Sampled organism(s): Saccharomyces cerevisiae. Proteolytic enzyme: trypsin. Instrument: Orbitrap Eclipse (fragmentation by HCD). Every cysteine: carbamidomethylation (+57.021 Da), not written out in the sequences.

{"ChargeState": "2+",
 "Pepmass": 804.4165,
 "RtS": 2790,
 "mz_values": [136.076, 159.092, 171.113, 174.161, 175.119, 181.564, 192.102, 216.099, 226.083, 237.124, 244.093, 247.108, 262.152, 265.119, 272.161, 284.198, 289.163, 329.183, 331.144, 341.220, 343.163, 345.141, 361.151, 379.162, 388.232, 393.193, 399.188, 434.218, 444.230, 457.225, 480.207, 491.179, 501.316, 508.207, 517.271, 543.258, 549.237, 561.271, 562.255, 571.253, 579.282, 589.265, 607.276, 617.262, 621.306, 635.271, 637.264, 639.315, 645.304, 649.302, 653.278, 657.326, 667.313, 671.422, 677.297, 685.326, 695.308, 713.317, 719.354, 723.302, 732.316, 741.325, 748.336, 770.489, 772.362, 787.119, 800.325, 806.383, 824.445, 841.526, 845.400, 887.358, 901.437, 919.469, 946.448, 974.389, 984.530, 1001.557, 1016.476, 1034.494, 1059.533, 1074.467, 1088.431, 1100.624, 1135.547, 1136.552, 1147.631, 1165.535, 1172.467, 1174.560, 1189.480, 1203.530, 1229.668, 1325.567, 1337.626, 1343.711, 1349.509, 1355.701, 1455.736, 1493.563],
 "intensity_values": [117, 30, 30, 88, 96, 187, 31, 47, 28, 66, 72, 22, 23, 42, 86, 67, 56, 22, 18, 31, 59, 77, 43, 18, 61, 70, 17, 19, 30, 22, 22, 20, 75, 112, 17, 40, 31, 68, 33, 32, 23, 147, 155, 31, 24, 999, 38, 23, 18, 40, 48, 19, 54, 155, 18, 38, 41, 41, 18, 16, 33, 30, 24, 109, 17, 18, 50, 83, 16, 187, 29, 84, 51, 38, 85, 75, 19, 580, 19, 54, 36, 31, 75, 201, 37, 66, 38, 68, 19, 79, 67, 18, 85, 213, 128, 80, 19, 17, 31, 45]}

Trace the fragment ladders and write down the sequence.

Neutral mass 1606.818 Da (precursor m/z 804.4165, 2+).

Take water plus a proton (19.018) as the start and read the y series from the C-terminus:
y1 175.119: +156.101 = R
y2 289.163: +114.044 = N
y3 388.232: +99.069 = V
y4 501.316: +113.084 = L/I
y 671.422: +170.106 = a gap (could be A + V, or G + L/I, in either order)
y 770.489: +99.067 = V
y 841.526: +71.037 = A
y 1001.557: +160.031 = C(+57.02)
y 1100.624: +99.067 = V
y 1229.668: +129.044 = E
y 1343.711: +114.043 = N
Step from the last y ion to MH+: 264.11 = a gap (could be T + Y, in either order)

b series, N-terminal end first, starting from the mass of a proton (1.007):
b2 265.119: +264.112 = a gap (could be T + Y, in either order)
b3 379.162: +114.043 = N
b4 508.207: +129.045 = E
b5 607.276: +99.069 = V

So far the sequence reads (264.112 Da)NEVCAV(170.106 Da)LVNR, with masses in place of the unread parts. Any L could be I.

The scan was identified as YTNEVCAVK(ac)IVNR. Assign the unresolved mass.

YT weighs 264.111, for the gap of 264.112.
K(ac) weighs 170.106, for the gap of 170.106.
The peptide's calculated mass is 1606.814 Da.

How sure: 99%
Marked peaks:
Imm-Y 136.076
y1 175.119
a2 237.124
b2-18 247.108
b2 265.119
y2 289.163
internal VCA 331.144
internal AVK(ac) 341.220
internal NEV 343.163
internal TNE 345.141
b3-18 361.151
b3 379.162
y3 388.232
a4 480.207
b4-17 491.179
y4 501.316
b4 508.207
a5 579.282
b5-18 589.265
b5 607.276
y5 671.422
y6 770.489
y7 841.526
y8-17 984.530
y8 1001.557
y9 1100.624
y10 1229.668
y11 1343.711